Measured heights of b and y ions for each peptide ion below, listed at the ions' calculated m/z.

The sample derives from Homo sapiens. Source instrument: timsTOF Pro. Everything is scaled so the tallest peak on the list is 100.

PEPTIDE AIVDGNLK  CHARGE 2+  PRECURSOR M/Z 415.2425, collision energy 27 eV
260.197,47 = y2
374.240,34 = y3
431.261,30 = y4
546.288,28 = y5
645.357,100 = y6

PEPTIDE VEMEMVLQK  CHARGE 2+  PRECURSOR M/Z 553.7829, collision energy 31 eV
229.118,54 = b2
275.171,41 = y2
360.159,48 = b3
388.255,38 = y3
618.364,100 = y5
620.242,37 = b5
747.407,50 = y6
878.447,37 = y7
1007.490,49 = y8

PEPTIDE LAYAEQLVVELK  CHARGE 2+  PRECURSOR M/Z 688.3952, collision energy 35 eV
389.239,82 = y3
488.308,79 = y4
548.271,80 = b5
587.376,56 = y5
676.330,76 = b6
700.460,14 = y6
789.414,33 = b7
828.519,73 = y7
957.562,67 = y8
987.551,49 = b9
1028.599,30 = y9
1191.662,100 = y10

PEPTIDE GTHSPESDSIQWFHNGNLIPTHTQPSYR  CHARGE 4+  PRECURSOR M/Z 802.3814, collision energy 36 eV
383.167,83 = b4
522.267,87 = y4
543.770,100 = y9^2
570.252,69 = b11^2
650.326,45 = y5
663.292,28 = b12^2
742.386,84 = y13^2
751.373,74 = y6
805.355,55 = b14^2
867.937,57 = y15^2
888.432,48 = y7
898.354,63 = b9
941.471,51 = y16^2
947.909,44 = b17^2
989.480,31 = y8
1004.451,76 = b18^2
1086.533,57 = y9
1312.701,40 = y11
1472.644,23 = b13

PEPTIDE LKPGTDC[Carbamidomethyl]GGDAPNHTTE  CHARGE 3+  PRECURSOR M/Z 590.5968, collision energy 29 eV
385.177,42 = y7^2
487.215,34 = y4
501.221,57 = b10^2
601.258,25 = y5
612.335,47 = b6
698.310,100 = y6
764.802,42 = y15^2
769.348,26 = y7
772.366,25 = b7
828.850,40 = y16^2
829.387,24 = b8
884.374,23 = y8
886.409,26 = b9
941.396,31 = y9
998.417,44 = y10
1001.436,34 = b10

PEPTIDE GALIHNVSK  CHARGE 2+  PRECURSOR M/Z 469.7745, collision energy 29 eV
234.145,30 = y2
447.256,31 = y4
492.293,30 = b5
584.315,80 = y5
606.336,51 = b6
697.399,100 = y6
705.404,25 = b7
810.483,25 = y7
881.520,22 = y8

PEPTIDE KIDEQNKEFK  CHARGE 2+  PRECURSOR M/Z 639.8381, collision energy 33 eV
294.181,64 = y2
551.319,52 = y4
614.314,100 = b5
665.362,84 = y5
728.357,51 = b6
793.420,68 = y6
856.452,73 = b7
922.463,48 = y7
985.495,98 = b8
1037.490,61 = y8
1150.574,99 = y9

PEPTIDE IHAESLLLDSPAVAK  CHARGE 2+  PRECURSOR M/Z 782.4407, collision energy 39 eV
538.262,71 = b5
572.340,62 = y6
764.430,72 = b7
800.451,100 = y8
913.535,85 = y9
992.541,45 = b9
1079.573,35 = b10

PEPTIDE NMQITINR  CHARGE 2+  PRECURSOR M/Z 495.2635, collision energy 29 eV
374.149,79 = b3
503.294,74 = y4
616.378,56 = y5
701.365,100 = b6
744.436,59 = y6